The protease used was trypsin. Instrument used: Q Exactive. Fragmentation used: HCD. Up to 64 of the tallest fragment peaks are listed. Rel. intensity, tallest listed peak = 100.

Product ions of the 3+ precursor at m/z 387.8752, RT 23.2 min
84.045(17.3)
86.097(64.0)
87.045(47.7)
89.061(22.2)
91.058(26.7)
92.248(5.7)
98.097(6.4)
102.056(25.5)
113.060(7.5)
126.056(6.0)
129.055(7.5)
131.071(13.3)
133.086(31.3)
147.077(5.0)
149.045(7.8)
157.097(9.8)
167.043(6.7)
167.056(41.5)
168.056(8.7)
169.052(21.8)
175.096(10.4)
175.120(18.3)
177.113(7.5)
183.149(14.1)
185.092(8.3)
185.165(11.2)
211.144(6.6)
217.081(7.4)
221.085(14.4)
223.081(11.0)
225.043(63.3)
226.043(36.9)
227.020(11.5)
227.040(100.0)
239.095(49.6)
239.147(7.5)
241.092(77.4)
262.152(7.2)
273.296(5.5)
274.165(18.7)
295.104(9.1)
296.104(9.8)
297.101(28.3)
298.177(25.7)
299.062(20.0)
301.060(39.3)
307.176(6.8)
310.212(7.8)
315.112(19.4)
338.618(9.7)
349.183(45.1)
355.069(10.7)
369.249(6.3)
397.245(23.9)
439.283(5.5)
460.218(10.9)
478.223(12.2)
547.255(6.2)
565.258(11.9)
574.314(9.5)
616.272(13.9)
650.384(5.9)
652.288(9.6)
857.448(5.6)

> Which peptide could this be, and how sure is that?
SPIVISSESSR (99%)

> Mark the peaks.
{"175.120": "y1", "262.152": "y2", "349.183": "y3", "175.096": "y3++", "478.223": "y4", "565.258": "y5", "652.288": "y6", "185.092": "b2", "298.177": "b3", "397.245": "b4", "460.218": "y4-H2O", "547.255": "y5-H2O", "157.097": "a2", "369.249": "a4", "310.212": "internal-PIV", "84.045": "immonium E-H2O", "86.097": "immonium L/I", "102.056": "immonium E"}

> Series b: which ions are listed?
b2, b3 and b4.

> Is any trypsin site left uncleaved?
None present.

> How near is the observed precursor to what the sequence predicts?
Against the calculated m/z of 387.8752, the error is 0.0 ppm.